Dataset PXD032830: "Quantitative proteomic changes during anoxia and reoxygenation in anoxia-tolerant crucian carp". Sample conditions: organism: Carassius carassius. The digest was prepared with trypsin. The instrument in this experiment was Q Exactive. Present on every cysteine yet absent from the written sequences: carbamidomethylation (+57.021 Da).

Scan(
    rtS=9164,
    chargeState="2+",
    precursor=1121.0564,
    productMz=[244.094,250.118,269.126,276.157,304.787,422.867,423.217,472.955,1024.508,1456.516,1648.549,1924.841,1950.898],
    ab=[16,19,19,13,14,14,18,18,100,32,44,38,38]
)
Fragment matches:
1024.508  y9
269.126  int(PGN)
250.118  a2
423.217  y3
276.157  y2
Proposed sequence: NYQDLVEIEIPGNVFSFEK
How sure: 60%